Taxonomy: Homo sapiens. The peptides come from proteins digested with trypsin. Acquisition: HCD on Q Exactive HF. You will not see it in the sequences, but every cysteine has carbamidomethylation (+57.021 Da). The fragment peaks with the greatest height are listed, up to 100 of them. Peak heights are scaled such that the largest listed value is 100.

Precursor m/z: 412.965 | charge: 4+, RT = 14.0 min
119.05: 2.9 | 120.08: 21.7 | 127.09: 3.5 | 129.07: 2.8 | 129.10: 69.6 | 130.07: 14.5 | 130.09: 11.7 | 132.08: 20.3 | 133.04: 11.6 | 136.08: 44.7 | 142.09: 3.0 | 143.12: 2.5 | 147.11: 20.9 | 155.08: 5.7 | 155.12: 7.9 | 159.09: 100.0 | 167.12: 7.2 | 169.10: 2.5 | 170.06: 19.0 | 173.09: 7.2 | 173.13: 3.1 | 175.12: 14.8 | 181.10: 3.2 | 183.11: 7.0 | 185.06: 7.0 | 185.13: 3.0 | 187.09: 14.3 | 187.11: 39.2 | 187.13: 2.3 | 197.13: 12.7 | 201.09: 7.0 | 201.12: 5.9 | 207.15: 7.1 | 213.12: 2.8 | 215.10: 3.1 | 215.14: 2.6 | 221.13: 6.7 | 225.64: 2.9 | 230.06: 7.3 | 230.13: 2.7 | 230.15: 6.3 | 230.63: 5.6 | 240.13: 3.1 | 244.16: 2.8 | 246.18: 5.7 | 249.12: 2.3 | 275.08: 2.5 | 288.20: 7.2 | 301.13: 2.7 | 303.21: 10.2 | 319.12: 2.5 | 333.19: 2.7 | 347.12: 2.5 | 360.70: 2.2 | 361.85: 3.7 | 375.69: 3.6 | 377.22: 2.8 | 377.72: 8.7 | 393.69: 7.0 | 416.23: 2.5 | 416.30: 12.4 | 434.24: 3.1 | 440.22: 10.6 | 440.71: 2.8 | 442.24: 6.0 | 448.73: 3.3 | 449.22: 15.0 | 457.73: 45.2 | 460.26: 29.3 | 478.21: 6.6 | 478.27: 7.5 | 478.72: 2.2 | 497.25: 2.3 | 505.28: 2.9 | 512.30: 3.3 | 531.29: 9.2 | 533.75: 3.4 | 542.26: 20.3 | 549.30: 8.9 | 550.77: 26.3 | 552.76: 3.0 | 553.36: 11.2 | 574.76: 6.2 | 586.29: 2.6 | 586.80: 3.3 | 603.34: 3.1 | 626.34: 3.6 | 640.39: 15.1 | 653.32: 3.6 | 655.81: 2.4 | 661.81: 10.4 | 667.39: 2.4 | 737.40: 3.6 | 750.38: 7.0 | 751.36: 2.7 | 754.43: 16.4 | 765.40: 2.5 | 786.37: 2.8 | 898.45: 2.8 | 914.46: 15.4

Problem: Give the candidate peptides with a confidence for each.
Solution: KTFTAWCNSHLRK (secure, 99%)

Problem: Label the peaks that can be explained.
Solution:
147.11  y1
303.21  y2
416.30  y3
553.36  y4
640.39  y5
754.43  y6
377.72  y6^2
914.46  y7
457.73  y7^2
550.77  y8^2
586.29  y9^2
230.15  b2
377.22  b3
478.27  b4
549.30  b5
129.10  y1-18
130.09  y1-17
737.40  y6-17
448.73  y7-18^2
449.22  y7-17^2
542.26  y8-17^2
213.12  b2-17
460.26  b4-18
230.63  b4-18^2
531.29  b5-18
155.08  int. TA-18
173.09  int. TA
221.13  int. TF-28
249.12  int. TF
275.08  int. CN
319.12  int. WC-28
347.12  int. WC
120.08  immonium F
133.04  immonium C(cam)
159.09  immonium W